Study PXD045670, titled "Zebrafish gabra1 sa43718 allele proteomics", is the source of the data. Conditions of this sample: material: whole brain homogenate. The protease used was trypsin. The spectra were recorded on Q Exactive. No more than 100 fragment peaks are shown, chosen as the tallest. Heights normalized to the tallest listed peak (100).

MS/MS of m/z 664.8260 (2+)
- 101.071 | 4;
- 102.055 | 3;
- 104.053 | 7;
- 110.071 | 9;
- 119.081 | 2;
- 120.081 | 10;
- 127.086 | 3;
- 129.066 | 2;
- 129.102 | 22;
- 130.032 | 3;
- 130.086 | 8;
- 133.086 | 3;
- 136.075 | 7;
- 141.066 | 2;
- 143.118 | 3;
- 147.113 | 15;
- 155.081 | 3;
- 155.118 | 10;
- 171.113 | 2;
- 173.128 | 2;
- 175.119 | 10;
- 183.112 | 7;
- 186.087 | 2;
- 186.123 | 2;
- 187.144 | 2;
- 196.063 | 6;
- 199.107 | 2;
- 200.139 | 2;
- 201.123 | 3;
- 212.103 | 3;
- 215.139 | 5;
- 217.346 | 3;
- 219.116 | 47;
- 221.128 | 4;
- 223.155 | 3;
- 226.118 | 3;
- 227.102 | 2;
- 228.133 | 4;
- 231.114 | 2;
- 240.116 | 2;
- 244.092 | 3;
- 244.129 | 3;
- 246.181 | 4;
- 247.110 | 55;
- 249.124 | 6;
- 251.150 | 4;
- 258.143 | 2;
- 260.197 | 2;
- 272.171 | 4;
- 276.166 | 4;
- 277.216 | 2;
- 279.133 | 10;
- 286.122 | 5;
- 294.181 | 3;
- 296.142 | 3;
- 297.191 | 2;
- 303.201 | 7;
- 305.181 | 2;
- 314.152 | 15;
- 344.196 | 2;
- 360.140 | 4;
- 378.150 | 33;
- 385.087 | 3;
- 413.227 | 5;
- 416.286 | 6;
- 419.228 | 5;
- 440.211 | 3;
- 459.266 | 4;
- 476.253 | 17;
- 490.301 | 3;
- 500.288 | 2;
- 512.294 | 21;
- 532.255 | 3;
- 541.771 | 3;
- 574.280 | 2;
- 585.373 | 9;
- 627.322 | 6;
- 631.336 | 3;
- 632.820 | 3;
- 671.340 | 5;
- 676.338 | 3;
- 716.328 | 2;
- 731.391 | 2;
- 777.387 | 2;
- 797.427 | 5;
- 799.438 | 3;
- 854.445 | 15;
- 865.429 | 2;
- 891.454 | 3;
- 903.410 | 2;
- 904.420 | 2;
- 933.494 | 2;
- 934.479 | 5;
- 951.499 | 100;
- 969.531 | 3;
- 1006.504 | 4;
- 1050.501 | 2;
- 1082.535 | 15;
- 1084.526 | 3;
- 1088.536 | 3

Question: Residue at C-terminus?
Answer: Arginine, R.

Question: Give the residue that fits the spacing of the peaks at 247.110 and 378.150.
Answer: Measured gap 131.040 versus residue mass 131.040: a match to methionine (M).

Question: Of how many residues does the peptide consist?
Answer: 12 residues long.

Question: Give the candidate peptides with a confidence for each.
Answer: M(ox)VMPGGIDVHTR (99%)

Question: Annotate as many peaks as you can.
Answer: 104.053 imm(M), 110.071 imm(H), 127.086 int PG-CO, 143.118 int GI-CO, 155.081 int PG, 171.113 int GI, 175.119 y(1)+, 183.112 b(2)-CH4SO+, 212.103 int PGG, 219.116 a(2)+, 228.133 int GGI, 231.114 int VM, 247.110 b(2)+, 276.166 y(2)+, 286.122 int MPG, 314.152 b(3)-CH4SO+, 360.140 b(3)-H2O+, 378.150 b(3)+, 413.227 y(3)+, 440.211 int PGGID, 476.253 y(9)++, 512.294 y(4)+, 541.771 y(10)++, 627.322 y(5)+, 797.427 y(7)+, 854.445 y(8)+, 933.494 y(9)-H2O+, 934.479 y(9)-NH3+, 951.499 y(9)+, 1082.535 y(10)+

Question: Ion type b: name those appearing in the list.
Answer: b2 and b3.

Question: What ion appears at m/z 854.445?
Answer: The signal at m/z 854.445 corresponds to y(8)+, namely the last 8 residues (GGIDVHTR), charge 1+.

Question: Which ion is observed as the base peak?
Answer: m/z 951.499 = y(9)+; the last 9 residues (PGGIDVHTR), charge 1+.

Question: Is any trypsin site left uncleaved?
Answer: Zero.